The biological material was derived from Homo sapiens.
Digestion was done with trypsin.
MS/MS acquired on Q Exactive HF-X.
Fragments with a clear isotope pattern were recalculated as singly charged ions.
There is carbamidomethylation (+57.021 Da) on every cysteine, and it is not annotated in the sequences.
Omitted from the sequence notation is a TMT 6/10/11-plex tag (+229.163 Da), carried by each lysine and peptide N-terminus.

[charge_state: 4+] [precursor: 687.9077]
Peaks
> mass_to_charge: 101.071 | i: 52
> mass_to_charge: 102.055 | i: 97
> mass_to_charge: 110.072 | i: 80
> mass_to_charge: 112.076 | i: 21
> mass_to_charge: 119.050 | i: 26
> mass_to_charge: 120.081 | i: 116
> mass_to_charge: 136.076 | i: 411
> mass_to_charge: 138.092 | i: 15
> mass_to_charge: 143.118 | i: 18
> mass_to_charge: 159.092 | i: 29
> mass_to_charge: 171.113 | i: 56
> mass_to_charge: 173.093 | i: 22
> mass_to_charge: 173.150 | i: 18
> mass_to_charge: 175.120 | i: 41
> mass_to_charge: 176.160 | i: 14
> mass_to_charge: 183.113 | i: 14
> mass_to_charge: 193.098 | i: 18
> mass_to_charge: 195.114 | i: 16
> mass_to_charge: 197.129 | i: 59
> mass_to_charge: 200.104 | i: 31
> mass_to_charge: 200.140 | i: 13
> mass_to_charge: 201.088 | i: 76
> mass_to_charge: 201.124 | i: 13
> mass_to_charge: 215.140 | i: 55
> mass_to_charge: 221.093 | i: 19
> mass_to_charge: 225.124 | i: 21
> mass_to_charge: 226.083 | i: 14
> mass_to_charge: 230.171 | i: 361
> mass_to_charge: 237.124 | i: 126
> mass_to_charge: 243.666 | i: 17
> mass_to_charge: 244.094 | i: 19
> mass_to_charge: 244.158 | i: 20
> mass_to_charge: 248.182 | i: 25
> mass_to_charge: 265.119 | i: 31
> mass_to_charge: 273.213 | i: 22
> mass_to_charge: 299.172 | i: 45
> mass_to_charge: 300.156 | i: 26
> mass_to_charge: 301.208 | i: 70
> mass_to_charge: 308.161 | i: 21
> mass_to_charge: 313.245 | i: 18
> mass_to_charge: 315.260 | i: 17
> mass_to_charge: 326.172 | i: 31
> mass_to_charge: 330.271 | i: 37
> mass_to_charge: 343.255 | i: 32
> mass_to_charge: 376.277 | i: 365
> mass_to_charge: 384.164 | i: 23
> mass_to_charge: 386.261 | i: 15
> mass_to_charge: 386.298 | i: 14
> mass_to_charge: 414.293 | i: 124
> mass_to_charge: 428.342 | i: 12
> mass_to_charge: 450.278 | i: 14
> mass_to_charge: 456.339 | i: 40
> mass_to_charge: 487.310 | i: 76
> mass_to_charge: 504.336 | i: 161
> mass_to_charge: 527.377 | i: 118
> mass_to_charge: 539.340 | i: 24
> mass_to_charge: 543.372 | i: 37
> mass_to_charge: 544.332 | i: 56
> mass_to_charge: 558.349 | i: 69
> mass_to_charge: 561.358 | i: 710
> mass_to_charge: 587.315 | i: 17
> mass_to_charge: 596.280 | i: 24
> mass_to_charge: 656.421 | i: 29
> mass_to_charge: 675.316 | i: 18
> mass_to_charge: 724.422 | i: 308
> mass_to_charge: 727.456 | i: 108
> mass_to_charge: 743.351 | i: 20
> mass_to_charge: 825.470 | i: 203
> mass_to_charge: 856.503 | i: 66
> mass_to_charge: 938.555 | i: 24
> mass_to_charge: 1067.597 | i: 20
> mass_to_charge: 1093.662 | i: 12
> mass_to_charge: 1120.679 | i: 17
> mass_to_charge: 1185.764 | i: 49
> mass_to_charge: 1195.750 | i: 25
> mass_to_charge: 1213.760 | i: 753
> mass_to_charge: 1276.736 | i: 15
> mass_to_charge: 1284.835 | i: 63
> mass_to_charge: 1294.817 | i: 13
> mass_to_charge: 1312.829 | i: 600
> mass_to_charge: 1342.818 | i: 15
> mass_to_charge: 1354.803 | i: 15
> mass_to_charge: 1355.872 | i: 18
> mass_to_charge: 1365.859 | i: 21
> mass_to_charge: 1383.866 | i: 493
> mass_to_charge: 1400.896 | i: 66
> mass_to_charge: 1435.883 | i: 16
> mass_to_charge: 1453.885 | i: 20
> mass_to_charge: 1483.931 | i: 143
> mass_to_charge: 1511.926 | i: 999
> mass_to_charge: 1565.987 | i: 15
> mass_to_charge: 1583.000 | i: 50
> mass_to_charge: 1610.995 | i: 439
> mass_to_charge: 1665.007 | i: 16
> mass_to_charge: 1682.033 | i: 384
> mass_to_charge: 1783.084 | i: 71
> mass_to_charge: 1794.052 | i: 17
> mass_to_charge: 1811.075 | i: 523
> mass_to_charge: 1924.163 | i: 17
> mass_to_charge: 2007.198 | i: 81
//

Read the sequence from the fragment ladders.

The precursor m/z of 687.9077 at charge 4+ translates to a neutral mass of 2747.602 Da.

Start at 19.018 (water plus a proton) and follow the y series from the C-terminus:
y1 376.277: +357.259 = K(+229.16)
y2 504.336: +128.059 = Q
y3 561.358: +57.022 = G
y4 724.422: +163.064 = Y
y5 825.470: +101.048 = T
y6 938.555: +113.085 = L/I
y7 1067.597: +129.042 = E
From the last y ion up to MH+: 1681.01 = unidentified residues

The b-ion series, read from the N-terminus, with a start of 1.007 (one proton):
b1 301.208: +300.201 = A with the terminal +229.16
b2 414.293: +113.085 = L/I
b3 527.377: +113.084 = L/I
b4 656.421: +129.044 = E
b5 727.456: +71.035 = A
b6 856.503: +129.047 = E
b7 1213.760: +357.257 = K(+229.16)
b8 1312.829: +99.069 = V
b9 1383.866: +71.037 = A
b10 1511.926: +128.060 = Q
b11 1610.995: +99.069 = V
b12 1682.033: +71.038 = A
b13 1811.075: +129.042 = E
b14 1924.163: +113.088 = L/I

The matching peptide is ALIEAEKVAQVAEITYGQK; 2747.604 Da is its calculated mass. Note that the steps do not separate L from I.

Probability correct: 99%
Annotated peaks:
  101.071 Imm-Q
  102.055 Imm-E
  136.076 Imm-Y
  143.118 VA-CO internal
  171.113 VA internal
  173.093 EA-CO internal
  193.098 YG-CO internal
  197.129 IT-H2O internal
  200.104 AQ internal
  201.088 EA internal
  215.140 IT internal
  221.093 YG internal
  230.171 whole tag
  237.124 TY-CO internal
  244.158 y2-NH3++
  265.119 TY internal
  273.213 a1
  299.172 VAQ internal
  300.156 VAE internal
  301.208 b1
  376.277 y1
  386.298 a2
  414.293 b2
  487.310 y2-NH3
  504.336 y2
  527.377 b3
  544.332 y3-NH3
  558.349 AEK internal
  561.358 y3
  656.421 b4
  724.422 y4
  727.456 b5
  825.470 y5
  856.503 b6
  938.555 y6
  1067.597 y7
  1185.764 a7
  1195.750 b7-H2O
  1213.760 b7
  1284.835 a8
  1294.817 b8-H2O
  1312.829 b8
  1355.872 a9
  1365.859 b9-H2O
  1383.866 b9
  1483.931 a10
  1511.926 b10
  1583.000 a11
  1610.995 b11
  1665.007 b12-NH3
  1682.033 b12
  1783.084 a13
  1794.052 b13-NH3
  1811.075 b13
  1924.163 b14
  2007.198 b15-H2O